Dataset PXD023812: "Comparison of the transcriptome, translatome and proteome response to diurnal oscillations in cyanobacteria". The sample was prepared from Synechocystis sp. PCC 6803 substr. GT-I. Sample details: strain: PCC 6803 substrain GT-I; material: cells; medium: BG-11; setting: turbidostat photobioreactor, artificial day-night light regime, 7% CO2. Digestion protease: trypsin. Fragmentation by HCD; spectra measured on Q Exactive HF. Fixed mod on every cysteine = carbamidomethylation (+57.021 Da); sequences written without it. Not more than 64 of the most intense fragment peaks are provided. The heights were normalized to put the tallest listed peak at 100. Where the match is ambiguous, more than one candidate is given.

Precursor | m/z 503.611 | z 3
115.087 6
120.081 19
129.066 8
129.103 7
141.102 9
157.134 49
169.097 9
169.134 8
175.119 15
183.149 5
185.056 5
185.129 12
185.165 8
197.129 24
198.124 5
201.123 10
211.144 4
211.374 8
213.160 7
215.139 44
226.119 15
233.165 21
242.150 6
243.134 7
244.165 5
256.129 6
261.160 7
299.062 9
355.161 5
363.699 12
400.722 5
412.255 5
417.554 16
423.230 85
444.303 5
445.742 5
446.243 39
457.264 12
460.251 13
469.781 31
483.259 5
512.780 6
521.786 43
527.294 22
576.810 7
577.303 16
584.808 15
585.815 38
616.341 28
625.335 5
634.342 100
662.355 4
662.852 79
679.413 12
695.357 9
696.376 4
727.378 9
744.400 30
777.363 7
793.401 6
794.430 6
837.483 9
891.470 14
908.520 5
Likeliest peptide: AIGVDN[Deamidated]GRGPVLPSR, probability 90%
Modifications: deamidation on N6 | Theoretical neutral mass: 1507.8107 Da | Explained intensity: 40% | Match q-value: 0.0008 | Source protein: Protein SphX (sphX, Q55200) | Protein positions: 227-241 | Neutral mass: 1507.811 Da | Residues the ladder does not order: A1-I2, G7-S14
Peak annotations:
a2	157.134
y1	175.119
b2	185.129
b3	242.150
y12^3	423.230
y9^2	469.781
y10^2	527.294
y11^2	584.808
y12-18^2	625.335
y12^2	634.342
y13^2	662.852